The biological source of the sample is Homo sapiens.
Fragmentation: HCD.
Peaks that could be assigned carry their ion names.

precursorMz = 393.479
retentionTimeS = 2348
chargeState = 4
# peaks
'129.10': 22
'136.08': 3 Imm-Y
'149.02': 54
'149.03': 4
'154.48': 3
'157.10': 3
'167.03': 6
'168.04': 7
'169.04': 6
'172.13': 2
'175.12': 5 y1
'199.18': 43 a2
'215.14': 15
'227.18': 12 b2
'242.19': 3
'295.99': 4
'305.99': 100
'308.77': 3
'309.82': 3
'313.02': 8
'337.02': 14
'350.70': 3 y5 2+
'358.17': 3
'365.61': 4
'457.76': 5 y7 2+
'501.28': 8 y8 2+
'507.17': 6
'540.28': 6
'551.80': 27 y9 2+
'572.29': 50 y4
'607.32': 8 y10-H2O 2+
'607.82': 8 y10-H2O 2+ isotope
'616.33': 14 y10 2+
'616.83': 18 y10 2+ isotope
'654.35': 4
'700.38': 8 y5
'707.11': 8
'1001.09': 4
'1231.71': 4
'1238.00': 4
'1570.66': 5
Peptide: LIIETSTIKPYHR
Certainty: 99%
Other possibilities: none
Modified residues: none
Calculated mass: 1569.8879 Da
Bonds covered: 8 of 12
Protein: Phospholipid phosphatase 3 (PLPP3, O14495)
Protein's organism: Homo sapiens
Order not fixed by the main ion series: T7-I8, P10-H12